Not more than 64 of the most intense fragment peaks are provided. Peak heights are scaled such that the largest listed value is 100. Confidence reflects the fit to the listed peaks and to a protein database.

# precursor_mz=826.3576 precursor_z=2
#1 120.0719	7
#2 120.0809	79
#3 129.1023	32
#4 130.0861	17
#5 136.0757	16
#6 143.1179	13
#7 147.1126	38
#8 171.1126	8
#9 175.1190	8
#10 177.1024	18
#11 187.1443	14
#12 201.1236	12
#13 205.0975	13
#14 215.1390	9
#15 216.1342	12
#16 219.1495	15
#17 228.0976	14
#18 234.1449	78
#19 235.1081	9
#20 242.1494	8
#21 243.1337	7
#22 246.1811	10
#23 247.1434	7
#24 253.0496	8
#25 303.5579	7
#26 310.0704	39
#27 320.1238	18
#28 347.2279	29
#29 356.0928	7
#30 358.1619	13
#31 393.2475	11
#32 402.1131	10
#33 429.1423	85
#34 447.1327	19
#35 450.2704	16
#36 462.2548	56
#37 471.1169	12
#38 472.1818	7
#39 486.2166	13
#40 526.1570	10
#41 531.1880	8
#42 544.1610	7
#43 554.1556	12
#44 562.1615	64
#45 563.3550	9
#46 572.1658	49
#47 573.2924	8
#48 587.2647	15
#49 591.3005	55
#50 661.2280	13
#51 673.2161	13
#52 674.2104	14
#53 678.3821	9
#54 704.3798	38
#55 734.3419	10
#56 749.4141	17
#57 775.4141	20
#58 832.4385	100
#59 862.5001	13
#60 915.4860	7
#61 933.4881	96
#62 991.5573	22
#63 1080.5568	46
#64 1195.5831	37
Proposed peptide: TC(triox)GFDFTGAIEDISK
Assignment confidence: 0.90
Other contenders: none in contention
Modified residues: trioxidation on C2
Chemical formula: C70H106N16O28S
Calculated monoisotopic mass: 1650.7083 Da
Precursor error: -4.6 ppm
Cleavages seen: 13 of 14
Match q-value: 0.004
Protein: Aspartate aminotransferase, mitochondrial (GOT2, P12344)
Observed mass: 1650.701 Da
Ion assignments: 147.1126 is y_1, 234.1449 is y_2, 347.2279 is y_3, 462.2548 is y_4, 591.3005 is y_5, 704.3798 is y_6, 775.4141 is y_7, 832.4385 is y_8, 933.4881 is y_9, 1080.5568 is y_10, 1195.5831 is y_11, 253.0496 is b_2, 310.0704 is b_3, 572.1658 is b_5, 129.1023 is y_1-H2O, 130.0861 is y_1-NH3, 216.1342 is y_2-H2O, 573.2924 is y_5-H2O, 915.4860 is y_9-H2O, 554.1556 is b_5-H2O, 177.1024 is int GF-CO, 201.1236 is int IS, 205.0975 is int GF, 215.1390 is int IE-CO, 242.1494 is int GAI, 243.1337 is int IE, 320.1238 is int GFD, 356.0928 is int C(triox)GF, 358.1619 is int IED, 471.1169 is int C(triox)GFD, 120.0809 is imm(F)

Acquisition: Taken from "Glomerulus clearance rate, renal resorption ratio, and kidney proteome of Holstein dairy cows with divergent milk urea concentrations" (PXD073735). Organism: Bos taurus. Sample conditions: strain: German Holstein; material: kidney cortex and medulla; medium: total mixed ration, 15% crude protein. Protein digestion was performed with trypsin. MS/MS acquired on Q Exactive HF.